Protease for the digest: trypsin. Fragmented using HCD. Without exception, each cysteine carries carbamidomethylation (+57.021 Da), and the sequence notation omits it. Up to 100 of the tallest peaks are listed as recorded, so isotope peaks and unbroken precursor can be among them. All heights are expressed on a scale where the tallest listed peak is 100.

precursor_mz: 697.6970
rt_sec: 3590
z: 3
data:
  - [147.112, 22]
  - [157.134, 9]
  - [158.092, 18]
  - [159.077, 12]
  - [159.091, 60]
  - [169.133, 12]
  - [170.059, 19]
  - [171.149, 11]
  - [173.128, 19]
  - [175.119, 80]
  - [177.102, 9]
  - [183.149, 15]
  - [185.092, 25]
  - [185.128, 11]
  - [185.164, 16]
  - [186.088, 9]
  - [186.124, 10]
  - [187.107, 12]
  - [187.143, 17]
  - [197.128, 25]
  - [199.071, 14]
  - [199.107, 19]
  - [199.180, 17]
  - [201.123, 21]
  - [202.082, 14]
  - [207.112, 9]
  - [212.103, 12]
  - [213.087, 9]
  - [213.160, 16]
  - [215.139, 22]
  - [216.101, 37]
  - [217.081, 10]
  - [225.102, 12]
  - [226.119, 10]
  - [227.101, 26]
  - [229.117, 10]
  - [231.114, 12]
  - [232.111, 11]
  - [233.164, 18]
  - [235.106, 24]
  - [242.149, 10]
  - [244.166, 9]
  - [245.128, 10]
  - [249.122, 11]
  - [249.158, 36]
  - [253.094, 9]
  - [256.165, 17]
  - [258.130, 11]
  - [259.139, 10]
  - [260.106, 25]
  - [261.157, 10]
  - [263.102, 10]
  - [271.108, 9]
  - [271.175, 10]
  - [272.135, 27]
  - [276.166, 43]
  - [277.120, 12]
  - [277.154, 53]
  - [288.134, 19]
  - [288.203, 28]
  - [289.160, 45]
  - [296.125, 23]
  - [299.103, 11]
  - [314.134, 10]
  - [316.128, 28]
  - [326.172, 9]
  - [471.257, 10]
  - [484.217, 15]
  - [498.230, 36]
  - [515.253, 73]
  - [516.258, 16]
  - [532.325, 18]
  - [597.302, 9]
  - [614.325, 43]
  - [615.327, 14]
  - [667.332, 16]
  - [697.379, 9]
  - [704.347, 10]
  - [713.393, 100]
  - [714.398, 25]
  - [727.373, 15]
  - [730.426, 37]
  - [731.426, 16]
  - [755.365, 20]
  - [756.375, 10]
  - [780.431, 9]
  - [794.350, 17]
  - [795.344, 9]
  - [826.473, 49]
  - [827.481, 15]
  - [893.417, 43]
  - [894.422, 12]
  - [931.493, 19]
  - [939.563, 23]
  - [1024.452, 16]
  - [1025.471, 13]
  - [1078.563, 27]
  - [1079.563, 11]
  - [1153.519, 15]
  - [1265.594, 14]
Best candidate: KINDYCVMQLIVVPENR (50%) or KLNDYCVMQLIVVPENR (50%)
Leucine and isoleucine cannot be told apart here.
Observed mass: 2090.069 Da
Explained peaks for the leading candidate: 158.09: y1-NH3 | 175.12: y1 | 249.12: y4-H2O++ | 258.13: y4++ | 272.14: y2-NH3 | 289.16: y2 | 326.17: internal VPE | 471.26: b4 | 498.23: y4-NH3 | 515.25: y4 | 516.26: y4 13C | 597.30: y5-NH3 | 614.33: y5 | 615.33: y5 13C | 713.39: y6 | 714.40: y6 13C | 794.35: b6 | 826.47: y7 | 827.48: y7 13C | 893.42: b7 | 894.42: b7 13C | 939.56: y8 | 1024.45: b8 | 1265.59: b10